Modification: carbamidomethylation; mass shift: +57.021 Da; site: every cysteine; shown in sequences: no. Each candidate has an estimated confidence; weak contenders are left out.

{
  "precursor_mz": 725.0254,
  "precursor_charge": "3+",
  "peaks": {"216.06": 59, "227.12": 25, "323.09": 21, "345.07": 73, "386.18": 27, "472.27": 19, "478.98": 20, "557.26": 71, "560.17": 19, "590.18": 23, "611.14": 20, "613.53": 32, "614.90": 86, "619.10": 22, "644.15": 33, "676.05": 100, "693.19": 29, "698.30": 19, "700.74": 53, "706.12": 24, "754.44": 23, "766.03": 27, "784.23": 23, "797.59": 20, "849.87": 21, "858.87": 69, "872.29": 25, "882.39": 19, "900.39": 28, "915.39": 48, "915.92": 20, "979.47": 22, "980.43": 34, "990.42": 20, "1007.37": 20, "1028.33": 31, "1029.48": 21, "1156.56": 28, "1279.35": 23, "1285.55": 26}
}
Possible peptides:
1. SQEIESDVEKQQQSPEALK - very strong
Mods: none; Formula: C90H149N25O37; Precursor mass error: -0.1 ppm; Explained intensity: 45%; Backbone bonds with an ion: 9 of 18; From protein: Tetratricopeptide TPR_2 (Tery_3314, Q10ZA6); Location: 243-261; Species: Trichodesmium erythraeum; Precursor neutral mass: 2172.054 Da; Residues whose order the peaks leave open: S1-Q2, E5-V8, P15-K19
Peak identities: 216.06 b2 | 323.09 y6++ | 345.07 b3 | 557.26 y5 | 644.15 y6 | 754.44 y7-H2O | 849.87 y15-NH3++ or y15-H2O++ | 858.87 y15++ | 882.39 y8-H2O | 900.39 y8 | 915.39 y16++ | 979.47 y17++ | 1028.33 y9 | 1029.48 y9 isotope | 1156.56 y10 | 1285.55 y11

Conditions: The sample derives from Trichodesmium erythraeum IMS101. The sample: strain: IMS101. The protease used was trypsin. Measurements were performed with Orbitrap Fusion as the instrument. Low-resolution MS/MS; allow 0.5 m/z on fragment masses.